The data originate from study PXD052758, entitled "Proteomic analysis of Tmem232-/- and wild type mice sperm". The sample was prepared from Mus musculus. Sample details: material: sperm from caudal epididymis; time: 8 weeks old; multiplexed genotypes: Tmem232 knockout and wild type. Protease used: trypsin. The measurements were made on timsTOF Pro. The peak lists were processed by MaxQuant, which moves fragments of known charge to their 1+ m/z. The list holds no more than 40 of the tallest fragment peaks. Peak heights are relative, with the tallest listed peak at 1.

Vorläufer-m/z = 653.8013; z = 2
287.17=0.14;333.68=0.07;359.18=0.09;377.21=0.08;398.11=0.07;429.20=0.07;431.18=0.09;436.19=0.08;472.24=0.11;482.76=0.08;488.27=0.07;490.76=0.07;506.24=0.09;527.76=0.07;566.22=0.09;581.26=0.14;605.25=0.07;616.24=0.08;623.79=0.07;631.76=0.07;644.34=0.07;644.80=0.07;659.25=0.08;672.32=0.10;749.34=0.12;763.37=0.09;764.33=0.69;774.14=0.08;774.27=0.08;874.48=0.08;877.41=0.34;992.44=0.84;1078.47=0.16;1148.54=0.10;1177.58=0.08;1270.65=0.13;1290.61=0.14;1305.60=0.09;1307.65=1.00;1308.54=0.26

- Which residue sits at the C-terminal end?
  K (lysine).

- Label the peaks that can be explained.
  y3 at 377.21, y4 at 506.24, y6 at 764.33, y7 at 877.41, y8 at 992.44, y10 at 1148.54, b7 at 672.32, parent-H2O++ at 644.80

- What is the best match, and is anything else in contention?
  ASGVDIEEETEK
P(correct): 99%